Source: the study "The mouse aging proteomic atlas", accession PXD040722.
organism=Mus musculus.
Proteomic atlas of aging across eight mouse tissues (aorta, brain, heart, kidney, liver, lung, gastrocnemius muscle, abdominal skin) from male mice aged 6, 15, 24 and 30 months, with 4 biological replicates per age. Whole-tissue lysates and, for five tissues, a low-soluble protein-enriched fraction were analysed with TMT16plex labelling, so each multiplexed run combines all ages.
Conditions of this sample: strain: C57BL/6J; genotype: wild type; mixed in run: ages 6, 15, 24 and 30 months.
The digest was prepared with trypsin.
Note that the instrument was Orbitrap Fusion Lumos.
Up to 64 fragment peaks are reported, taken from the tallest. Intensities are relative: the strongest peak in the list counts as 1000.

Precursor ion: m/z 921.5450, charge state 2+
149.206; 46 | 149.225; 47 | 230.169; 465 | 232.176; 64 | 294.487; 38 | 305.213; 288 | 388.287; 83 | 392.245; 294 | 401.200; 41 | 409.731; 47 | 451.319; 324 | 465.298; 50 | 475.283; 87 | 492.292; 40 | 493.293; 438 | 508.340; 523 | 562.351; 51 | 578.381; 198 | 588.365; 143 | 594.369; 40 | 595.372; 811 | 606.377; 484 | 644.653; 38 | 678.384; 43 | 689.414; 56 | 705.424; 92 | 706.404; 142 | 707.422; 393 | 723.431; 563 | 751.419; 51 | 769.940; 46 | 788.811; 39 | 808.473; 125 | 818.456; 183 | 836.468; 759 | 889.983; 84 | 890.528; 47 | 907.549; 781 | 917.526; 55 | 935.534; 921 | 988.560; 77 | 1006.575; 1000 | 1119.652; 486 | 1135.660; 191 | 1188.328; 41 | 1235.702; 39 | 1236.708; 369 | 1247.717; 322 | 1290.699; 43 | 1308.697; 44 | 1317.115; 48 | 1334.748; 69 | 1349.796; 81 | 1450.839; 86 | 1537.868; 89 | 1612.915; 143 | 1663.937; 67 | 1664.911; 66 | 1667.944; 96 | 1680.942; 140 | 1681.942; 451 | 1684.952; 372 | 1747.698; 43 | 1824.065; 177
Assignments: y1 = 451.319, y2 = 508.340, y3 = 595.372, y4 = 723.431, y6 = 907.549, y8 = 1135.660, y9 = 1236.708, y10 = 1349.796, y11 = 1450.839, b1 = 392.245, b2 = 493.293, b3 = 606.377, b4 = 707.422, b5 = 836.468, b6 = 935.534, b7 = 1006.575, b8 = 1119.652, b9 = 1247.717, b10 = 1334.748, y4-18 = 705.424, y4-17 = 706.404, y6-17 = 890.528, b2-18 = 475.283, b3-18 = 588.365, b4-18 = 689.414, b5-18 = 818.456, b6-18 = 917.526, b7-18 = 988.560, a2 = 465.298, a3 = 578.381, a5 = 808.473, int TEVA = 401.200, intact tag = 305.213
ID: (+304.21)-STITEVALQSGK(+304.21) [99%]
PTMs: a TMTpro tag on the N-terminus and a TMTpro tag on K12; Calculated monoisotopic mass: 1841.0755 Da; Intensity explained: 77%; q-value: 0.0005; Source protein: Heme A synthase COX15 (Cox15, Q8BJ03); Protein's organism: Mus musculus; Neutral mass: 1841.075 Da